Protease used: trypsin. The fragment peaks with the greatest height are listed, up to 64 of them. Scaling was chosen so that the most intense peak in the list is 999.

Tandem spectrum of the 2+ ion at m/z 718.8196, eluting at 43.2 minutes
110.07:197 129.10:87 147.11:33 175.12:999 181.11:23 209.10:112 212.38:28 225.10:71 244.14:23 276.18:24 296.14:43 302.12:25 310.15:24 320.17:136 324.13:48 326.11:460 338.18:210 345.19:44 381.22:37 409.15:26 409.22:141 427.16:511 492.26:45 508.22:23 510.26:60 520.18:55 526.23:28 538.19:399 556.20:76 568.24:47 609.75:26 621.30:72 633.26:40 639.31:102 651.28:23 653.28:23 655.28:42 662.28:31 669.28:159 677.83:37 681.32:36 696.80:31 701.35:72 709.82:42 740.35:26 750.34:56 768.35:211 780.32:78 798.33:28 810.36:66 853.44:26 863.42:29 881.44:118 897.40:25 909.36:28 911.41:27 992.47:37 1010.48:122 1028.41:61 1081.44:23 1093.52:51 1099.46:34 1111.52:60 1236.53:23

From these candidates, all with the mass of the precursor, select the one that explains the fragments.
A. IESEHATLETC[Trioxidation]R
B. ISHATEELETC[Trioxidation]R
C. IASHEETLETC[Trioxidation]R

It's B: ISHATEELETC[Trioxidation]R. Match counts for b and y ions: 10 for A, 17 for B and 12 for C.

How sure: highly likely
Ion assignments:
y1 +R	175.12
y2 +C[Trioxidation]	326.11
y3 +T	427.16
y4 +E	556.20
y5 +L	669.28
y6 +E	798.33
y8 +TE	1028.41
y9 +A	1099.46
y11^2 +SH	662.28
b3 +ISH	338.18
b4 +A	409.22
b5 +T	510.26
b6 +E	639.31
b7 +E	768.35
b8 +L	881.44
b9 +E	1010.48
b10 +T	1111.52
y3-H2O	409.15
y4-H2O	538.19
y5-H2O	651.28
y6-H2O	780.32
y7-H2O	909.36
y9-H2O	1081.44
y10-H2O^2	609.75
b3-H2O	320.17
b5-H2O	492.26
b6-H2O	621.30
b7-H2O	750.34
b8-H2O	863.42
b9-H2O	992.47
b10-H2O	1093.52
a4	381.22
a7	740.35
a8	853.44
precursor-H2O^2	709.82
HA-CO internal	181.11
HA internal	209.10
SH internal	225.10
SHA internal	296.14
HAT internal	310.15
immonium H	110.07